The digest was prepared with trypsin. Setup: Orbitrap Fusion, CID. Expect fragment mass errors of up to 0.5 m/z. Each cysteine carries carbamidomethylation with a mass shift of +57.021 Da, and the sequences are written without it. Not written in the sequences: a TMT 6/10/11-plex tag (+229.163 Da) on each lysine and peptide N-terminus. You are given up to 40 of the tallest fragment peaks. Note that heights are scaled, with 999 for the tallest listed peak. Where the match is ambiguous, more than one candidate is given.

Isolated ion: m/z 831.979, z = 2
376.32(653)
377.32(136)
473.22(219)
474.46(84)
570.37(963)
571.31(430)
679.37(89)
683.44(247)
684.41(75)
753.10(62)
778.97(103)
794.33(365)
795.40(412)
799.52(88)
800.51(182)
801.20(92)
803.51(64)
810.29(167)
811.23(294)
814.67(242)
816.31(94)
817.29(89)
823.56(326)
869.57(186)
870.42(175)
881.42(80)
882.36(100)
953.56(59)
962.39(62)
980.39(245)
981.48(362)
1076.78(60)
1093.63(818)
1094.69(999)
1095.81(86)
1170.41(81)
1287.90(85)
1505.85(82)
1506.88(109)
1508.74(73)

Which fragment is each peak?
376.32 (y1) | 473.22 (y2) | 570.37 (y3) | 683.44 (y4) | 869.57 (y6) | 679.37 (b4) | 794.33 (b5) | 881.42 (b6) | 980.39 (b7) | 1093.63 (b8) | 1287.90 (b10) | 962.39 (b7-H2O) | 1076.78 (b8-NH3) | 571.31 (y3 M+1) | 684.41 (y4 M+1)

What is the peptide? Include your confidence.
- FSNTDSVLPPK (confidence 99%)

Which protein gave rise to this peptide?
Tyrosyl-DNA phosphodiesterase 1 (TDP1, Q9NUW8), residues 65 to 75.